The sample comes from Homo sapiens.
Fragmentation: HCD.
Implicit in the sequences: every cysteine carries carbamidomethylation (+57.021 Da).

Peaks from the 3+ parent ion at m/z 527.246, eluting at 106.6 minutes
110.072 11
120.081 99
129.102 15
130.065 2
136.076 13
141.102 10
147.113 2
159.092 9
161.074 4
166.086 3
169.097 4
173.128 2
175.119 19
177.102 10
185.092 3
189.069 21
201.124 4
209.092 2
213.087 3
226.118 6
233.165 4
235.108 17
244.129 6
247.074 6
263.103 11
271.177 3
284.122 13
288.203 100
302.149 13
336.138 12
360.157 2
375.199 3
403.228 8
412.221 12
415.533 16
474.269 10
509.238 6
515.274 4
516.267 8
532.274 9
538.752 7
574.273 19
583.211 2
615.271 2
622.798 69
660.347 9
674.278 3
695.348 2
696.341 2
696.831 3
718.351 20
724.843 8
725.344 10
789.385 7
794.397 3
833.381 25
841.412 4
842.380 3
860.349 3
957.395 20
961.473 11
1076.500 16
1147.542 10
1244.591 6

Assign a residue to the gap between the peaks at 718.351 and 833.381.
The spacing comes out at 115.030. That corresponds to aspartate (D), residue mass 115.027.

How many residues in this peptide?
Peptide length = 13 residues.

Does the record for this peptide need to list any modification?
No, there is none to report.

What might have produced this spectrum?
MGFPADKDWEDIR (99%)

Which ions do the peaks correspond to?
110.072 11 ?
120.081 99 imm(F)
129.102 15 ?
130.065 2 ?
136.076 13 ?
141.102 10 internal-PA-CO
147.113 2 ?
159.092 9 imm(W)
161.074 4 a2
166.086 3 ?
169.097 4 internal-PA
173.128 2 ?
175.119 19 y1
177.102 10 ?
185.092 3 ?
189.069 21 b2
201.124 4 ?
209.092 2 ?
213.087 3 ?
226.118 6 ?
233.165 4 ?
235.108 17 ?
244.129 6 internal-DK
247.074 6 ?
263.103 11 ?
271.177 3 y2-NH3
284.122 13 internal-PAD
288.203 100 y2
302.149 13 internal-GFP
336.138 12 b3
360.157 2 ?
375.199 3 ?
403.228 8 y3
412.221 12 internal-PADK
415.533 16 y10^3
474.269 10 ?
509.238 6 ?
515.274 4 ?
516.267 8 ?
532.274 9 y4
538.752 7 y8^2
574.273 19 y9^2
583.211 2 ?
615.271 2 ?
622.798 69 y10^2
660.347 9 ?
674.278 3 ?
695.348 2 ?
696.341 2 ?
696.831 3 ?
718.351 20 y5
724.843 8 y12^2
725.344 10 y12^2 13C
789.385 7 ?
794.397 3 ?
833.381 25 y6
841.412 4 ?
842.380 3 ?
860.349 3 ?
957.395 20 ?
961.473 11 y7
1076.500 16 y8
1147.542 10 y9
1244.591 6 y10